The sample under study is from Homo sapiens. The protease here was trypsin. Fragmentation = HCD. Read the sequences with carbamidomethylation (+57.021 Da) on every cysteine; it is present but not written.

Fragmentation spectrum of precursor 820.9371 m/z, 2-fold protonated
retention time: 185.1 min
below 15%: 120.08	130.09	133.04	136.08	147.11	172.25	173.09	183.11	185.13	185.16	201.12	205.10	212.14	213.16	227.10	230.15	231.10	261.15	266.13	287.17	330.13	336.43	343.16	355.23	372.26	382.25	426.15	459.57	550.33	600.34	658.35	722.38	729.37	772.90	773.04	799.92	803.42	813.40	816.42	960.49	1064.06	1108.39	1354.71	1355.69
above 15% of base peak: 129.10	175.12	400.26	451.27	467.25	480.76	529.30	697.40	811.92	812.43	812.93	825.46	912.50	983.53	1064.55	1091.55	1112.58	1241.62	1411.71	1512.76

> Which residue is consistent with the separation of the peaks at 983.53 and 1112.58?
Observed difference: 129.05. Matching residue: glutamate (E). Residue mass: 129.04.

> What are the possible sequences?
KTGIEEASGAFVYLR
Estimated confidence: 0.99

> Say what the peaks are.
120.08 [immonium F], 136.08 [immonium Y], 175.12 [y1], 212.14 [b2-H2O], 230.15 [b2], 287.17 [b3], 330.13 [int(EEA)], 372.26 [a4], 382.25 [b4-H2O], 400.26 [b4], 451.27 [y3], 529.30 [b5], 550.33 [y4], 658.35 [b6], 697.40 [y5], 729.37 [b7], 811.92 [p-H2O 2+], 812.43 [p-NH3 2+], 812.93 [p-NH3 2+ isotope], 816.42 [b8], 825.46 [y7], 912.50 [y8], 983.53 [y9], 1091.55 [b11], 1112.58 [y10], 1241.62 [y11], 1354.71 [y12], 1411.71 [y13], 1512.76 [y14]

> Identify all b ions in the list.
b2, b3, b4, b5, b6, b7, b8 and b11.

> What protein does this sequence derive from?
Tyrosine-protein phosphatase non-receptor type 6 (PTPN6, P29350), residues 196 to 210.

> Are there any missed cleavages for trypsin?
1; cleavage was missed after K1.

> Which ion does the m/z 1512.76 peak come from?
The ion at m/z 1512.76 is y14, corresponding to the last 14 residues (TGIEEASGAFVYLR), charge 1+.